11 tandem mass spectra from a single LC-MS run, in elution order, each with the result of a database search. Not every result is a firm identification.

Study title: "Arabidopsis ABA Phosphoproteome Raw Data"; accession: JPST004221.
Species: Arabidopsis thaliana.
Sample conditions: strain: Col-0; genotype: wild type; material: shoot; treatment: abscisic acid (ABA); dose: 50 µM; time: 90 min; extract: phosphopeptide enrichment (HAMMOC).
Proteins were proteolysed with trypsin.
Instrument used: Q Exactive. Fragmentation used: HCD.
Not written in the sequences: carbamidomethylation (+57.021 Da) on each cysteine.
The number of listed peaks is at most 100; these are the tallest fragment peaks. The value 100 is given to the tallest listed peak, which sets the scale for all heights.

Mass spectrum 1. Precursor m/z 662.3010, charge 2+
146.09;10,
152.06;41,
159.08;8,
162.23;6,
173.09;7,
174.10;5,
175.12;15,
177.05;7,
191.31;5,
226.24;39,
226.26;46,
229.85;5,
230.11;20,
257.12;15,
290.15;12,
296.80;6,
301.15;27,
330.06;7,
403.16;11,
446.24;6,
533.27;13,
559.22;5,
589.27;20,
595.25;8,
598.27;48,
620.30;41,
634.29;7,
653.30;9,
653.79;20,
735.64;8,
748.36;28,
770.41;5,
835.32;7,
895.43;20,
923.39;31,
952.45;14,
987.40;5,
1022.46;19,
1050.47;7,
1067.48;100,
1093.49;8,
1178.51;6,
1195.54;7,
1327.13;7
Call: SAAAVAQEPSS[+79.9663]PK via the M+1 peak
Estimated confidence: 35%
Alternative assignments: SAAAVAQEPS[+79.9663]SPK via the M+1 peak (20%)
Matched peaks (top candidate): 595.25 = y5, 923.39 = y8, 1022.46 = y9, 1093.49 = y10, 159.08 = b2, 230.11 = b3, 301.15 = b4, 835.32 = y7-NH3

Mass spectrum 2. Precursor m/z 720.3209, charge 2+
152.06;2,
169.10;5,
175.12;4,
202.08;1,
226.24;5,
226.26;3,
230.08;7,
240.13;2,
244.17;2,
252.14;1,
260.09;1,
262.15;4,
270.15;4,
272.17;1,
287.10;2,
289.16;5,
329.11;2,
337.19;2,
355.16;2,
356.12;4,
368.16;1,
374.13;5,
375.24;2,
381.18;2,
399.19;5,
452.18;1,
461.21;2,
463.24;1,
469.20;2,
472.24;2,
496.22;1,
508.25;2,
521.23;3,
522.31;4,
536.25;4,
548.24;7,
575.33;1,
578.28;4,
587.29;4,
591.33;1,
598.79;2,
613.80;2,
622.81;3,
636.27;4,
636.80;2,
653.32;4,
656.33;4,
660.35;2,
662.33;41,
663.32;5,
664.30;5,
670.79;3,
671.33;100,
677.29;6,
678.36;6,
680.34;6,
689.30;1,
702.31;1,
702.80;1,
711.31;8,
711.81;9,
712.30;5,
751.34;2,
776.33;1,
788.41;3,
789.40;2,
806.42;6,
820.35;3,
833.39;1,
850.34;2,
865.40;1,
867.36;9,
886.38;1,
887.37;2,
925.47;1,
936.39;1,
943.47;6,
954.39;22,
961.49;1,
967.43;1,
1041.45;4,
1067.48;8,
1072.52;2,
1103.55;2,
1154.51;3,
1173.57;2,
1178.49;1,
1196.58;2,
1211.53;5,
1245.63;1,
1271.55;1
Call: PATEHQSS[+79.9663]FLSR
Estimated confidence: 99%
Modified residues: phosphorylation on S8; Theoretical neutral mass: 1438.6242 Da
Matched peaks: 175.12 = y1, 262.15 = y2, 375.24 = y3, 522.31 = y4, 689.30 = y5, 776.33 = y6, 1041.45 = y8, 521.23 = y8 2+, 1271.55 = y10, 636.27 = y10 2+, 169.10 = b2, 270.15 = b3, 399.19 = b4, 536.25 = b5, 664.30 = b6, 751.34 = b7, 1178.49 = b10, 591.33 = y5-H3PO4, 678.36 = y6-H3PO4, 806.42 = y7-H3PO4, 886.38 = y7-H2O, 887.37 = y7-NH3, 943.47 = y8-H3PO4, 472.24 = y8-H3PO4 2+, 1072.52 = y9-H3PO4, 1173.57 = y10-H3PO4, 587.29 = y10-H3PO4 2+, 622.81 = y11-H3PO4 2+, 252.14 = b3-H2O, 381.18 = b4-H2O, 820.35 = b8-H3PO4, 967.43 = b9-H3PO4, 508.25 = a5, 671.33 = prec-H3PO4 2+, 711.31 = prec-H2O 2+, 711.81 = prec-NH3 2+, 368.16 = int. TEH, 496.22 = int. TEHQ

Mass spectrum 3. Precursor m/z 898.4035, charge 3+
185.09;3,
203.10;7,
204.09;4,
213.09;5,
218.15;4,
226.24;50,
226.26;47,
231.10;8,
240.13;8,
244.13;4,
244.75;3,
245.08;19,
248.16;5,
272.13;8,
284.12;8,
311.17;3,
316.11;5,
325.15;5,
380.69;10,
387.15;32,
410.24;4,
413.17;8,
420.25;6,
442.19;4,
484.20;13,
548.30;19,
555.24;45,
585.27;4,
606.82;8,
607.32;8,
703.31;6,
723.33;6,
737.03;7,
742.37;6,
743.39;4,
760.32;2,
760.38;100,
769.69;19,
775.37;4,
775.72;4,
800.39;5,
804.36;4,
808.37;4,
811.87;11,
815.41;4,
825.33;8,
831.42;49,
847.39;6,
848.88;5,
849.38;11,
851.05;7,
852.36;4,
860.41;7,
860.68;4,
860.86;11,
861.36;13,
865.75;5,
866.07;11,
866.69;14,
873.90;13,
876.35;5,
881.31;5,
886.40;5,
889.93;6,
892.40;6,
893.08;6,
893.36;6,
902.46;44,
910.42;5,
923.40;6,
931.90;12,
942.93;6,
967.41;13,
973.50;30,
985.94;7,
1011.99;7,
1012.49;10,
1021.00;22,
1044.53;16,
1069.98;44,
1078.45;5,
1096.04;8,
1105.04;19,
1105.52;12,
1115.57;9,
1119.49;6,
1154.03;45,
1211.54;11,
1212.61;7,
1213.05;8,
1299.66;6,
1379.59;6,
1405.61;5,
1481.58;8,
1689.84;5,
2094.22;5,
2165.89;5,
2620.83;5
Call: AAEDPAPAS[+79.9663]SSSKDSPAAAAAPDGATATK
Estimated confidence: 45%
Alternative assignments: AAEDPAPASS[+79.9663]SSKDSPAAAAAPDGATATK (30%); AAEDPAPASSS[+79.9663]SKDSPAAAAAPDGATATK (20%)
Matched peaks (top candidate): 248.16 = y2, 420.25 = y4, 548.30 = y6, 760.38 = y8, 380.69 = y8 2+, 831.42 = y9, 902.46 = y10, 973.50 = y11, 1044.53 = y12, 1115.57 = y13, 1212.61 = y14, 606.82 = y14 2+, 1299.66 = y15, 815.41 = y18 2+, 985.94 = y21 2+, 1069.98 = y23 2+, 1154.03 = y25 2+, 1211.54 = y26 2+, 851.05 = y27 3+, 272.13 = b3, 387.15 = b4, 484.20 = b5, 555.24 = b6, 723.33 = b8, 1481.58 = b15, 825.33 = b17 2+, 860.86 = b18 2+, 931.90 = b20 2+, 967.41 = b21 2+, 742.37 = y8-H2O, 1021.00 = y23-H3PO4 2+, 1105.04 = y25-H3PO4 2+, 811.87 = b18-H3PO4 2+, 852.36 = b18-NH3 2+, 847.39 = b19-H3PO4 2+, 244.13 = a3, 865.75 = prec-H3PO4 3+, 892.40 = prec-H2O 3+, 185.09 = int. SP, 213.09 = int. DP, 240.13 = int. APA, 245.08 = int. ED, 284.12 = int. DPA, 311.17 = int. PAAA, 316.11 = int. AED, 413.17 = int. AEDP, 442.19 = int. PDGAT, 607.32 = y14 2+ M+1, 861.36 = b18 2+ M+1

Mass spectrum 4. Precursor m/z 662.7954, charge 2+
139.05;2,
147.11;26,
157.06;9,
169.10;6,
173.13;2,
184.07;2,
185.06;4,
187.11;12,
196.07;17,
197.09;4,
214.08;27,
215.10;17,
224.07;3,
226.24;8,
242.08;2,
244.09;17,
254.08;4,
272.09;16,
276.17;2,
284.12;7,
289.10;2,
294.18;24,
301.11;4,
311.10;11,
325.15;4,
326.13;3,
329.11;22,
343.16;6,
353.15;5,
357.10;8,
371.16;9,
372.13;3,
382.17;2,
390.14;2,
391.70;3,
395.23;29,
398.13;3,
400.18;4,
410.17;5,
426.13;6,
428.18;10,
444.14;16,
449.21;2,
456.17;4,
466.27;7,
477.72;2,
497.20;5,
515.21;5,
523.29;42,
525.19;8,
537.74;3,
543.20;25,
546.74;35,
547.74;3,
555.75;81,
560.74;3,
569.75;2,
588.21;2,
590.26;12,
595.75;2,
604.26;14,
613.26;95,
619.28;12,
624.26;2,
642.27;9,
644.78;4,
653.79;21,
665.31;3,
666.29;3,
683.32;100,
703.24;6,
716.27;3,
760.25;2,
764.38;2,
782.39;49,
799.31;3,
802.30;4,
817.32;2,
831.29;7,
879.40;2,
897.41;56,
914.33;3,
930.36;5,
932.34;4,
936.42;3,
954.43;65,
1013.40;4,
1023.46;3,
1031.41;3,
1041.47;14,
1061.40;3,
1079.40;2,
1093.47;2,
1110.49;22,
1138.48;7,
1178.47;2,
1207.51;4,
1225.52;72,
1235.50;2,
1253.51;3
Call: VDS[-18.0106]SGDVCGATFK
Estimated confidence: 90%
Modified residues: dehydration on S3; Theoretical neutral mass: 1323.5765 Da
Matched peaks: 147.11 = y1, 294.18 = y2, 395.23 = y3, 466.27 = y4, 523.29 = y5, 683.32 = y6, 782.39 = y7, 391.70 = y7 2+, 897.41 = y8, 449.21 = y8 2+, 954.43 = y9, 477.72 = y9 2+, 1041.47 = y10, 1110.49 = y11, 555.75 = y11 2+, 1225.52 = y12, 613.26 = y12 2+, 215.10 = b2, 284.12 = b3, 371.16 = b4, 428.18 = b5, 543.20 = b6, 642.27 = b7, 802.30 = b8, 930.36 = b10, 1031.41 = b11, 1178.47 = b12, 276.17 = y2-H2O, 665.31 = y6-H2O, 666.29 = y6-NH3, 764.38 = y7-H2O, 879.40 = y8-H2O, 936.42 = y9-H2O, 1023.46 = y10-H2O, 1093.47 = y11-NH3, 546.74 = y11-H2O 2+, 1207.51 = y12-H2O, 604.26 = y12-H2O 2+, 197.09 = b2-H2O, 353.15 = b4-H2O, 410.17 = b5-H2O, 525.19 = b6-H2O, 624.26 = b7-H2O, 1013.40 = b11-H2O, 187.11 = a2, 343.16 = a4, 400.18 = a5, 515.21 = a6, 653.79 = prec-H2O 2+, 139.05 = int. S[-18.0106]S-H2O, 157.06 = int. S[-18.0106]S, 185.06 = int. DS[-18.0106], 196.07 = int. S[-18.0106]SG-H2O, 214.08 = int. S[-18.0106]SG, 254.08 = int. DS[-18.0106]S-H2O, 272.09 = int. DS[-18.0106]S, 289.10 = int. CGA, 329.11 = int. DS[-18.0106]SG, 390.14 = int. CGAT

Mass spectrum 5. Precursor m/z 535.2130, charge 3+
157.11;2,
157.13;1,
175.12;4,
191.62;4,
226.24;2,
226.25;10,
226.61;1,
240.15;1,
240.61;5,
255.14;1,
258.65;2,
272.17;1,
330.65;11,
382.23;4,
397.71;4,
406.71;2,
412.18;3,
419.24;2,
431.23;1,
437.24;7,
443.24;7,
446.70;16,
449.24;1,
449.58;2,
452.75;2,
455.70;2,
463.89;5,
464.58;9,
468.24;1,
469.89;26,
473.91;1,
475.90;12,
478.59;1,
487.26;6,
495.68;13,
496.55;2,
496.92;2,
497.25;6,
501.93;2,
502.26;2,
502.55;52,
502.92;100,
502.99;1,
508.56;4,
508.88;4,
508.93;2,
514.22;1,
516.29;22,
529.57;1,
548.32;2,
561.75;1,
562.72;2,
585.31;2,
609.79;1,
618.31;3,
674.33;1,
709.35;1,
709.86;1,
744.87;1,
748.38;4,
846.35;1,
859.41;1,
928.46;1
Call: RRS[+79.9663]PT[+79.9663]YS[+79.9663]PPFR
Estimated confidence: 99%
Modified residues: phosphorylation on S3, phosphorylation on T5 and phosphorylation on S7; Theoretical neutral mass: 1602.6147 Da
Matched peaks: 175.12 = y1, 419.24 = y3, 516.29 = y4, 258.65 = y4 2+, 846.35 = y6, 562.72 = y8 2+, 157.11 = b2 2+, 240.61 = b3 2+, 585.31 = y5-H3PO4, 748.38 = y6-H3PO4, 382.23 = b3-H3PO4, 191.62 = b3-H3PO4 2+, 240.15 = b4-H3PO4 2+, 330.65 = b5-H3PO4 2+, 412.18 = b6-H3PO4 2+, 495.68 = b7-H3PO4 2+, 502.55 = prec-H3PO4 3+

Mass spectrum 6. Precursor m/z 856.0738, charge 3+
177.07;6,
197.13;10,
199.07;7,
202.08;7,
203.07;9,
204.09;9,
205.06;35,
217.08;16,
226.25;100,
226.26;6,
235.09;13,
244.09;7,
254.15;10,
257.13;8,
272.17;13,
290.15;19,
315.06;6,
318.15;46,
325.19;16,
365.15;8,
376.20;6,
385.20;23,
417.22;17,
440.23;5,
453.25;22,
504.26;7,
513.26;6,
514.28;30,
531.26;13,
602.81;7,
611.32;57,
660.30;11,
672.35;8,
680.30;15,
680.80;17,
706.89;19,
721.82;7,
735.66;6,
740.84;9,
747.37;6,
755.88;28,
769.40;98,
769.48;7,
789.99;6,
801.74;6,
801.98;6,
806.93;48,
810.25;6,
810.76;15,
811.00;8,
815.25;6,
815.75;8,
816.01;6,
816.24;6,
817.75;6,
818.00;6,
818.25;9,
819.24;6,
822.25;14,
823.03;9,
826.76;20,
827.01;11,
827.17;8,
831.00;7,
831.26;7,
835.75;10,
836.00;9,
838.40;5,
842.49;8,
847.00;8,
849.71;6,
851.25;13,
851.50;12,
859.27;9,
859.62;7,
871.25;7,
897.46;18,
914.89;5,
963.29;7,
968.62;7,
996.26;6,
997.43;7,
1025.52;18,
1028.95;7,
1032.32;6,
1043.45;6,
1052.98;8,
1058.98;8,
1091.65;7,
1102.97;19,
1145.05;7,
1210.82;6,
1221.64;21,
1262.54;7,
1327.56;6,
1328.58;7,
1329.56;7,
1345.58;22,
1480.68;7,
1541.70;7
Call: VTTPSEEDSNN[+0.9840]GLPVQQPGTPNQR
Estimated confidence: 75%
Alternative assignments: VTTPSEEDSN[+0.9840]NGLPVQQPGTPNQR (10%)
Matched peaks (top candidate): 417.22 = y3, 514.28 = y4, 672.35 = y6, 769.40 = y7, 385.20 = y7 2+, 897.46 = y8, 1025.52 = y9, 513.26 = y9 2+, 1221.64 = y11, 611.32 = y11 2+, 1345.58 = b13, 1541.70 = b15, 376.20 = y7-H2O 2+, 440.23 = y8-H2O 2+, 504.26 = y9-H2O 2+, 602.81 = y11-NH3 2+, 1327.56 = b13-H2O, 325.19 = int. PVQ, 453.25 = int. PVQQ

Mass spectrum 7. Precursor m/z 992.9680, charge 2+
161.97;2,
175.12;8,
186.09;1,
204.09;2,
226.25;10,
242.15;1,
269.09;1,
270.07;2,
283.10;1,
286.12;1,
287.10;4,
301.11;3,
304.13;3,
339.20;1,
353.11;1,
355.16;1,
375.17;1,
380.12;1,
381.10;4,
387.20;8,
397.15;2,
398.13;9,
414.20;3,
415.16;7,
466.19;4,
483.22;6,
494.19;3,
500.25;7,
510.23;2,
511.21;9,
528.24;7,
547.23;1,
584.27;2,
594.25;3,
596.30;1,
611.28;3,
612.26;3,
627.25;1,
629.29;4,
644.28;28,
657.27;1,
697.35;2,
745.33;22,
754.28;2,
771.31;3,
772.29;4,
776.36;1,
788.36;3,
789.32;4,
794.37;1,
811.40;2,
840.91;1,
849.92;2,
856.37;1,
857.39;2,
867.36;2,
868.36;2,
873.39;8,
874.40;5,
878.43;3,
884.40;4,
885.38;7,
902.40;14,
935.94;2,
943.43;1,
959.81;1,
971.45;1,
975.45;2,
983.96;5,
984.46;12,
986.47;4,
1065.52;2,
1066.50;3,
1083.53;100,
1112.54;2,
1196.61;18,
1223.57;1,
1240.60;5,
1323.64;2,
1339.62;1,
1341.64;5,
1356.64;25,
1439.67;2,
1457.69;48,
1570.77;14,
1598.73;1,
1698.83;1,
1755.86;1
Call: NN[+0.9840]GQITCLPLQTPCPDR
Estimated confidence: 98%
Modified residues: deamidation on N2; Theoretical neutral mass: 1983.9142 Da
Matched peaks: 175.12 = y1, 387.20 = y3, 547.23 = y4, 644.28 = y5, 745.33 = y6, 873.39 = y7, 986.47 = y8, 1083.53 = y9, 1196.61 = y10, 1356.64 = y11, 1457.69 = y12, 1570.77 = y13, 1698.83 = y14, 849.92 = y14 2+, 1755.86 = y15, 878.43 = y15 2+, 935.94 = y16 2+, 287.10 = b3, 415.16 = b4, 528.24 = b5, 629.29 = b6, 789.32 = b7, 902.40 = b8, 1112.54 = b10, 1240.60 = b11, 1341.64 = b12, 1598.73 = b14, 627.25 = y5-NH3, 856.37 = y7-NH3, 1065.52 = y9-H2O, 1066.50 = y9-NH3, 1339.62 = y11-NH3, 1439.67 = y12-H2O, 840.91 = y14-H2O 2+, 269.09 = b3-H2O, 270.07 = b3-NH3, 397.15 = b4-H2O, 398.13 = b4-NH3, 510.23 = b5-H2O, 511.21 = b5-NH3, 611.28 = b6-H2O, 612.26 = b6-NH3, 771.31 = b7-H2O, 772.29 = b7-NH3, 884.40 = b8-H2O, 885.38 = b8-NH3, 1223.57 = b11-NH3, 1323.64 = b12-H2O, 500.25 = a5, 983.96 = prec-H2O 2+, 984.46 = prec-NH3 2+, 186.09 = int. GQ, 242.15 = int. QI, 301.11 = int. N[+0.9840]GQ, 339.20 = int. PLQ, 375.17 = int. ITC, 414.20 = int. N[+0.9840]GQI

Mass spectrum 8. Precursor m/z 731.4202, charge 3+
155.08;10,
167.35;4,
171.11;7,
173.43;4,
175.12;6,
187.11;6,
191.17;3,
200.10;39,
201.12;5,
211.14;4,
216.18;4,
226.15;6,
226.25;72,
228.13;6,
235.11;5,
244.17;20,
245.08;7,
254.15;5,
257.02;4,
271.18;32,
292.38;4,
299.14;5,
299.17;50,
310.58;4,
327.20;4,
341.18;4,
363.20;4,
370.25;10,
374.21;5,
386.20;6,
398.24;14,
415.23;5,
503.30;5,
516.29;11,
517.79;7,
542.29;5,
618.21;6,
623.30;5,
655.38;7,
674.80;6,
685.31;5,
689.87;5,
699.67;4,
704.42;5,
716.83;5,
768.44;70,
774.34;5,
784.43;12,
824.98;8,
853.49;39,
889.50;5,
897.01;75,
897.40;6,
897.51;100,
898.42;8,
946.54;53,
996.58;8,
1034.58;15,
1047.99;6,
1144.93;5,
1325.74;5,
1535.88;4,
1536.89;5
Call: AGAVVSGIPLYKHIANLAGNPK via the M+2 peak
Estimated confidence: 99%
Modified residues: none; Theoretical neutral mass: 2189.2321 Da
Matched peaks: 244.17 = y2, 415.23 = y4, 784.43 = y8, 897.51 = y9, 1034.58 = y10, 517.79 = y10 2+, 1325.74 = y12, 1535.88 = y14, 768.44 = y14 2+, 824.98 = y15 2+, 853.49 = y16 2+, 897.01 = y17 2+, 946.54 = y18 2+, 200.10 = b3, 299.17 = b4, 398.24 = b5, 542.29 = b7, 655.38 = b8, 226.15 = y2-H2O, 341.18 = y3-NH3, 271.18 = a4, 370.25 = a5, 171.11 = int. AV, 187.11 = int. VS, 211.14 = int. IP, 228.13 = int. NL, 327.20 = int. GAVV, 374.21 = int. PLY, 1536.89 = y14 M+1

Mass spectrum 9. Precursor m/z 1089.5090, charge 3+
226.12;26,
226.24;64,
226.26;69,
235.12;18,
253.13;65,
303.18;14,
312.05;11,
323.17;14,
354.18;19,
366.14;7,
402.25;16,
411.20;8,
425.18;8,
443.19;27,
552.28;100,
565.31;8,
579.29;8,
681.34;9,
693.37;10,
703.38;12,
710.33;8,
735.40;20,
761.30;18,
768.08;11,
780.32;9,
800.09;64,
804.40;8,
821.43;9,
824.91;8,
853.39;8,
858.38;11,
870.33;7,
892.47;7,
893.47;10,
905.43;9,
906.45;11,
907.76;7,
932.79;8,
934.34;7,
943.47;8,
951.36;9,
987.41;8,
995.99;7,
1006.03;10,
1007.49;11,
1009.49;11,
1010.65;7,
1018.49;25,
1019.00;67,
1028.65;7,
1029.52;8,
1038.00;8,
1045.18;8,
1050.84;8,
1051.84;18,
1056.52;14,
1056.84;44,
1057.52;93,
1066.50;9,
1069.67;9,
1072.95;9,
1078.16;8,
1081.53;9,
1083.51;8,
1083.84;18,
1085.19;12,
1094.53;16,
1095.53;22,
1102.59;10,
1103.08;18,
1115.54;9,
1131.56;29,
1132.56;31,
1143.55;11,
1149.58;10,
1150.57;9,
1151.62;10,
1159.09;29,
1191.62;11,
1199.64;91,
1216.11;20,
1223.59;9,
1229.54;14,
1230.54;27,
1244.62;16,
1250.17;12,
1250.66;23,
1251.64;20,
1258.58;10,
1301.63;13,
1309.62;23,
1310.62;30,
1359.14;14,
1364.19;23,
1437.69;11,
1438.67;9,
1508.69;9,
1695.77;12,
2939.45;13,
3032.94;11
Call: T[+79.9663]PFPQQPQPQPPQYLQSQSDAQQYVQR via the M+2 peak
Estimated confidence: 70%
Alternative assignments: T[+79.9663]PFPQQPQPQ[+0.9840]PPQYLQSQSDAQQYVQR via the M+1 peak (5%)
Matched peaks (top candidate): 303.18 = y2, 402.25 = y3, 565.31 = y4, 693.37 = y5, 821.43 = y6, 892.47 = y7, 1007.49 = y8, 1094.53 = y9, 1309.62 = y11, 1437.69 = y12, 1018.49 = y17 2+, 1229.54 = b10, 804.40 = y6-NH3, 710.33 = y12-H2O 2+, 1009.49 = y17-H2O 2+, 681.34 = b6-H3PO4, 761.30 = b6-H2O, 906.45 = b8-H3PO4, 987.41 = b8-NH3, 1131.56 = b10-H3PO4, 893.47 = y7 M+1, 1019.00 = y17 2+ M+1, 1095.53 = y9 M+1, 1132.56 = b10-H3PO4 M+1, 1230.54 = b10 M+1, 1310.62 = y11 M+1

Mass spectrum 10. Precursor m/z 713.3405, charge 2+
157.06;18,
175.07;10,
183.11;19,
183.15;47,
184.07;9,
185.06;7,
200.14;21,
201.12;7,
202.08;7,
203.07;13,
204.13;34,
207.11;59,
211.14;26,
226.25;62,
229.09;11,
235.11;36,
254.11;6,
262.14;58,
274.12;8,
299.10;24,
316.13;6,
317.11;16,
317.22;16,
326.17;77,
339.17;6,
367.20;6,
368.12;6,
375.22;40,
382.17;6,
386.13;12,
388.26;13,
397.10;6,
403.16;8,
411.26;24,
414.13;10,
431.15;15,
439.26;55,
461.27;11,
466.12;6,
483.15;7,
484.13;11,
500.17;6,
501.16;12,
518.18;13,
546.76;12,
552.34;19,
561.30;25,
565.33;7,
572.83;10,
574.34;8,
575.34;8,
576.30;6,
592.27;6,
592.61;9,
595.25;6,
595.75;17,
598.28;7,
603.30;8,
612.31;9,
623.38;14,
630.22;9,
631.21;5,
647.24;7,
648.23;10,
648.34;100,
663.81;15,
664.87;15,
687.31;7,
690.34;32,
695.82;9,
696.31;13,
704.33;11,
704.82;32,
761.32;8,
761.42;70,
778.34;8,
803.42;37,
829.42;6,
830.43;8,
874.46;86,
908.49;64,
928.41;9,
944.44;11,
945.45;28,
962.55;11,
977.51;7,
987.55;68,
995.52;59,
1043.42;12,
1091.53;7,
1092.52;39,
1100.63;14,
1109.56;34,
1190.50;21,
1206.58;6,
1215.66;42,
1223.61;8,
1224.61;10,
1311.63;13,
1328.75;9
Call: N[+0.9840]SNNSFISWIDK
Estimated confidence: 85%
Alternative assignments: NSN[+0.9840]NSFISWIDK (10%)
Modified residues: deamidation on N1; Theoretical neutral mass: 1424.6572 Da
Matched peaks (top candidate): 262.14 = y2, 375.22 = y3, 561.30 = y4, 648.34 = y5, 761.42 = y6, 908.49 = y7, 995.52 = y8, 1109.56 = y9, 1223.61 = y10, 612.31 = y10 2+, 203.07 = b2, 317.11 = b3, 431.15 = b4, 518.18 = b5, 778.34 = b7, 977.51 = y8-H2O, 1206.58 = y10-NH3, 603.30 = y10-H2O 2+, 185.06 = b2-H2O, 299.10 = b3-H2O, 414.13 = b4-NH3, 500.17 = b5-H2O, 501.16 = b5-NH3, 647.24 = b6-H2O, 648.23 = b6-NH3, 761.32 = b7-NH3, 175.07 = a2, 403.16 = a4, 704.33 = prec-H2O 2+, 704.82 = prec-NH3 2+, 316.13 = int. SNN, 1224.61 = y10 M+1

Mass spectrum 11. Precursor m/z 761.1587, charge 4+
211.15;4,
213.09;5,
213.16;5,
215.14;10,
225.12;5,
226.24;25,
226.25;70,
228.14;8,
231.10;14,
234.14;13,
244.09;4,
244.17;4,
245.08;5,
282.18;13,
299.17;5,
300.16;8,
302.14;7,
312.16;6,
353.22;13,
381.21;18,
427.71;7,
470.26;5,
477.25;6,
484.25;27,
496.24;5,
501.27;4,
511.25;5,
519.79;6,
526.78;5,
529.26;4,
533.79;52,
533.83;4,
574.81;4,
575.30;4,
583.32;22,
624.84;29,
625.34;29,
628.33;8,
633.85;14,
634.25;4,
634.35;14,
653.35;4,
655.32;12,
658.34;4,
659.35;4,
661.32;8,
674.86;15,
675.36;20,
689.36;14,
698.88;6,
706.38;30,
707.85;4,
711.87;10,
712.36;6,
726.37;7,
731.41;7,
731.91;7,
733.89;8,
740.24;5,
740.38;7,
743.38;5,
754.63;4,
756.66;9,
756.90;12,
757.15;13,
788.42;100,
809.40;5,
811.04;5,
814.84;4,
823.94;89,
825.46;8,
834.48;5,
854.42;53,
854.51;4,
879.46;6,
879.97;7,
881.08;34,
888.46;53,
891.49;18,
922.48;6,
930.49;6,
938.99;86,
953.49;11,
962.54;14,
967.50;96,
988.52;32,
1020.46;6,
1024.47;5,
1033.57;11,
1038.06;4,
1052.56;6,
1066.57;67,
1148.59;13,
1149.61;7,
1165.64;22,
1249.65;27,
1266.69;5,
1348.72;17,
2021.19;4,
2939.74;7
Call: IW[+3.9949]DHVAGAIVVTEAGGIVTDAAGKPLDFSK
Estimated confidence: 85%
Modified residues: oxidation to kynurenine on W2; Theoretical neutral mass: 3040.5870 Da
Matched peaks: 234.14 = y2, 381.21 = y3, 496.24 = y4, 706.38 = y6, 834.48 = y7, 891.49 = y8, 962.54 = y9, 1033.57 = y10, 1148.59 = y11, 574.81 = y11 2+, 1249.65 = y12, 1348.72 = y13, 674.86 = y13 2+, 731.41 = y14 2+, 788.42 = y16 2+, 823.94 = y17 2+, 888.46 = y18 2+, 938.99 = y19 2+, 988.52 = y20 2+, 659.35 = y20 3+, 1038.06 = y21 2+, 655.32 = b5, 854.42 = b8, 427.71 = b8 2+, 967.50 = b9, 484.25 = b9 2+, 1066.57 = b10, 533.79 = b10 2+, 1165.64 = b11, 583.32 = b11 2+, 1266.69 = b12, 633.85 = b12 2+, 733.89 = b14 2+, 879.46 = y18-H2O 2+, 1149.61 = y24-H2O 2+, 624.84 = b12-H2O 2+, 756.66 = prec-H2O 4+, 756.90 = prec-NH3 4+, 211.15 = int. PL, 213.09 = int. TE-H2O, 213.16 = int. IV, 228.14 = int. VAG, 231.10 = int. TE, 299.17 = int. VAGA, 302.14 = int. TEA, 575.30 = y11 2+ M+1, 625.34 = b12-H2O 2+ M+1, 634.35 = b12 2+ M+1, 675.36 = y13 2+ M+1, 731.91 = y14 2+ M+1, 757.15 = prec-NH3 4+ M+1, 879.97 = y18-H2O 2+ M+1